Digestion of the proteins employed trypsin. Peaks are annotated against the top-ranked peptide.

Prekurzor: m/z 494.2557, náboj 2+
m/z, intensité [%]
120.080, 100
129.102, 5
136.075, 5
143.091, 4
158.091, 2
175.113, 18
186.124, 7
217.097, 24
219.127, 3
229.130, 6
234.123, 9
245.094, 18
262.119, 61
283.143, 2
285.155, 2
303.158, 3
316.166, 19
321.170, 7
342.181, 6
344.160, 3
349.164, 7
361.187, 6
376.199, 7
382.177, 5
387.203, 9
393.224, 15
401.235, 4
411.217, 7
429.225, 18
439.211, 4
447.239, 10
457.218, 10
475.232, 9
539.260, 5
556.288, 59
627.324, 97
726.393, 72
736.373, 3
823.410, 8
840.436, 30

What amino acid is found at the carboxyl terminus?
Residue: arginine (R).

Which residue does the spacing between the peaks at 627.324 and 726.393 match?
The gap equals 99.069 and corresponds to valine (V), which has a residue mass of 99.068.

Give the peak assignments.
120.080	Imm-F
627.324	y5+
726.393	y6+
262.119	b2+
556.288	y4+
840.436	y7+
245.094	b2-NH3+
393.224	y3+
234.123	a2+
823.410	y7-NH3+
376.199	y3-NH3+
229.130	y2-NH3+
361.187	b3+
136.075	Imm-Y
382.177	AYF internal
539.260	y4-NH3+
344.160	b3-NH3+
158.091	y1-NH3+
285.155	NVA internal

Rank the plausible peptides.
FNVAYFAR 99%

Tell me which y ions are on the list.
y3, y4, y5, y6 and y7.

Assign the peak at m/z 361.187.
Peak m/z 361.187 -> b3+: the first 3 residues (FNV), charge 1+.